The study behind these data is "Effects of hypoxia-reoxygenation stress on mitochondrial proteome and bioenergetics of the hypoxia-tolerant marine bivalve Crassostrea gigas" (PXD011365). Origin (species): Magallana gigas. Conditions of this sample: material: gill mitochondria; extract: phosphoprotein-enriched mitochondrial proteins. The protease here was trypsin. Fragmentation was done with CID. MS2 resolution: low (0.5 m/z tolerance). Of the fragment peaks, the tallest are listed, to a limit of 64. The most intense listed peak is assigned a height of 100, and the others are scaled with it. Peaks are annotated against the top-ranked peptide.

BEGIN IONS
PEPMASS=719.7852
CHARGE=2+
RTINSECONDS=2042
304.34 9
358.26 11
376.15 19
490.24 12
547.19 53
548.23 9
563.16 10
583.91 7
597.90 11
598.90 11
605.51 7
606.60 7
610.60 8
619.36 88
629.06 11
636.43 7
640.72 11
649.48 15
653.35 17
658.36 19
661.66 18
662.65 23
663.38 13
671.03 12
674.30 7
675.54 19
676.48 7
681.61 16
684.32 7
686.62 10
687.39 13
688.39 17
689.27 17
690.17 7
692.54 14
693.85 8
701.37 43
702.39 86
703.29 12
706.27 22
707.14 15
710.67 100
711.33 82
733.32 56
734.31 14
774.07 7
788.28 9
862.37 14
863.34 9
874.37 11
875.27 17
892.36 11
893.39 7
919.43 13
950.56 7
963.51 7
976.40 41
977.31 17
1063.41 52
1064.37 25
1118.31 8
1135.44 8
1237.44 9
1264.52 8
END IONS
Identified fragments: 490.24 (y4); 547.19 (y5 +G); 733.32 (y6 +W); 862.37 (y7 +E); 919.43 (y8 +G); 976.40 (y9 +G); 1063.41 (y10 +S); 1237.44 (y11 +C(+71.04)); 619.36 (y11(2+)); 376.15 (b3 +NSC(+71.04)); 706.27 (b7); 892.36 (b8 +W); 1135.44 (b11 +GGE); 1264.52 (b12 +E); 874.37 (b8-H2O); 875.27 (b8-NH3); 1118.31 (b11-NH3); 358.26 (y6-H2O(2+) or b3-H2O); 710.67 (precursor-H2O(2+)); 548.23 (y5+i); 734.31 (y6+i); 863.34 (y7+i); 893.39 (b8+i); 977.31 (y9+i); 1064.37 (y10+i)
Best match: NSC(+71.04)SGGEWGGEER (confidence 90%)
Explained intensity: 50%
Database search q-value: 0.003
Measured neutral mass: 1437.556 Da
Order taken from the database: N1-S2, G10-E11